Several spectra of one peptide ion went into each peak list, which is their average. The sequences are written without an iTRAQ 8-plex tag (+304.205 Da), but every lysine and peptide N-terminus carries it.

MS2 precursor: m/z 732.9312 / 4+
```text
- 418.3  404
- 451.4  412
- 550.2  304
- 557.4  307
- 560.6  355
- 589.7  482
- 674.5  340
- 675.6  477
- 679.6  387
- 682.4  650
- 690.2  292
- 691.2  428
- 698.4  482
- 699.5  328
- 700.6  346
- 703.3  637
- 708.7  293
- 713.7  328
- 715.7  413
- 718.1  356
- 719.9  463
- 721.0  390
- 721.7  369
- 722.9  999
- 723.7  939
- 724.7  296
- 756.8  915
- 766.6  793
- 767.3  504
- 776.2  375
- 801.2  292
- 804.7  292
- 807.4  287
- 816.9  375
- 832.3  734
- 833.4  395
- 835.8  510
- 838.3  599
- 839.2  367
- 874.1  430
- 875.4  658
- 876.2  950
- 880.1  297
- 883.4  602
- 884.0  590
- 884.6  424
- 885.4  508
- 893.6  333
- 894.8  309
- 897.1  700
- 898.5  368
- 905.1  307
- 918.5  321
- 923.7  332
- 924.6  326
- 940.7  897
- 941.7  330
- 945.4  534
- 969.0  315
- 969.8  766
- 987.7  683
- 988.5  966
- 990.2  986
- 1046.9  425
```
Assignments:
766.6: y11^2+
940.7: y14^2+ +NPH
969.0: y15^2+ +G
418.3: b1 +I
893.6: b5
690.2: b10-18^2+
Proposed peptide: IIFTNVGNPHALGQKPLTFPR 99%
Formula: C122[13C]14H218N36[15N]2O33
Intensity explained: 10%
Bond coverage: 5 of 20

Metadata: Species of origin: Arabidopsis thaliana. Fragmentation: CID. Fragments were measured at unit resolution, so match them within 0.5 m/z.